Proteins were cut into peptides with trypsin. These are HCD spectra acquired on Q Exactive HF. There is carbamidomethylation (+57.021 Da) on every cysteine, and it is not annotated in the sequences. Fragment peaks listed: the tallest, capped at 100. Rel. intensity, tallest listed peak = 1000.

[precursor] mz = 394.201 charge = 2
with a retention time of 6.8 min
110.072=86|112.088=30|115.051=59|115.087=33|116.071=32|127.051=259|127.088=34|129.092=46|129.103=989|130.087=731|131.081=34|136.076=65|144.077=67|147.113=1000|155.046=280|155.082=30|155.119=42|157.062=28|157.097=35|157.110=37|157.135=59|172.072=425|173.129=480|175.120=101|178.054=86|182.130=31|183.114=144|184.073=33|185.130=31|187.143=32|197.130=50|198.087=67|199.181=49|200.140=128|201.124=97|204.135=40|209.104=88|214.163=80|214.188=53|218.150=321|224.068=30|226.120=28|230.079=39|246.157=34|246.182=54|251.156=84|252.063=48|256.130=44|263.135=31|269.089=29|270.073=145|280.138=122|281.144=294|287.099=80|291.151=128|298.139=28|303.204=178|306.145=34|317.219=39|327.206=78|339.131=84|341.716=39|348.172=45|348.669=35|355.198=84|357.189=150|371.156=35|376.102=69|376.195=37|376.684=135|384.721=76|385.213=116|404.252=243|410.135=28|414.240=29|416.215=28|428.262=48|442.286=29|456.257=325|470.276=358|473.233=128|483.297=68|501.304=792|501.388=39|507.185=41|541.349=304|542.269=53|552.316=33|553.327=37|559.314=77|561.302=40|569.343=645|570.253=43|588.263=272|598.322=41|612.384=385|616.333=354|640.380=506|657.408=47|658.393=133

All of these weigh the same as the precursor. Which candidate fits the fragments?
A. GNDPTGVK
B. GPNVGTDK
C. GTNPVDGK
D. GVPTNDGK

The answer is A, GNDPTGVK.

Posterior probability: 0.99
Peak identities: y1 = 147.113, y1-H2O = 129.103, y5 = 501.304, y1-NH3 = 130.087, b2 = 172.072, y6 = 616.333, b2-NH3 = 155.046, y4 = 404.252, y3 = 303.204, b3-NH3 = 270.073, y5++ = 251.156, internal PTGV = 355.198, b3 = 287.099, y5-H2O = 483.297, a2 = 144.077, y2 = 246.182, internal PTG = 256.130, y6-H2O = 598.322, internal DPTG = 371.156, b3-H2O = 269.089